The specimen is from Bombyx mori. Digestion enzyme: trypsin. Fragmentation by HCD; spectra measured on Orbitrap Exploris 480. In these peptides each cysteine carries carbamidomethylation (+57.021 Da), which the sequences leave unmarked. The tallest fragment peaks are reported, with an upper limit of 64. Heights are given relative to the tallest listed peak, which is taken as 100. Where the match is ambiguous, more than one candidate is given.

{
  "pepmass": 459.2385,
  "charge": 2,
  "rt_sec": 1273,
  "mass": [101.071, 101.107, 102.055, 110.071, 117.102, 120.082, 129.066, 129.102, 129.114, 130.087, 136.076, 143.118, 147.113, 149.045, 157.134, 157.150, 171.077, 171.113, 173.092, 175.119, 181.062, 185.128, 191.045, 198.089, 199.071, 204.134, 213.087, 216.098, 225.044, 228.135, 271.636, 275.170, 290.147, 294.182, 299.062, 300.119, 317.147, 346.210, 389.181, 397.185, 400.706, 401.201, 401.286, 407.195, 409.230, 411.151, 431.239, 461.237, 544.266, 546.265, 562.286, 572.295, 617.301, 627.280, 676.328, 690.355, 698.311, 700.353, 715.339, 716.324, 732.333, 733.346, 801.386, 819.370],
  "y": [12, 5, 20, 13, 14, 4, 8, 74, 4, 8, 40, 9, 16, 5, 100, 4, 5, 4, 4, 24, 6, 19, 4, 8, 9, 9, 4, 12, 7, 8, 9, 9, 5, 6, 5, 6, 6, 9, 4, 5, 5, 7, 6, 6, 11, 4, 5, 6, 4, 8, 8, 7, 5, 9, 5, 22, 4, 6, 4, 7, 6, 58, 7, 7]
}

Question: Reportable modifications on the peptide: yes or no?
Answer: No, none to report.

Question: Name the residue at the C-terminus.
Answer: Lysine, i.e. K.

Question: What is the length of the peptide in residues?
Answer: Length: 10 residues.

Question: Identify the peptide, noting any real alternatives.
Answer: AIGNTDAAGK
Confidence: near certain, 99%

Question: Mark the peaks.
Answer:
- y1, 147.11
- y2, 204.13
- y3, 275.17
- y4, 346.21
- y5, 461.24
- y6, 562.29
- y7, 676.33
- y8, 733.35
- b2, 185.13
- y1-H2O, 129.10
- y1-NH3, 130.09
- y6-H2O, 544.27
- y8-H2O, 715.34
- y8-NH3, 716.32
- a2, 157.13
- imm K, 101.11

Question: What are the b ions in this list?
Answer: b2.

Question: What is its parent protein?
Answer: Nodal modulator 1 (A0A8R2LWA9), residues 346 to 355.

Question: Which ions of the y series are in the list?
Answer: y1, y2, y3, y4, y5, y6, y7 and y8.

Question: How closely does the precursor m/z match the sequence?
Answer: The calculated value is m/z 459.2380, and the resulting error is +1.1 ppm.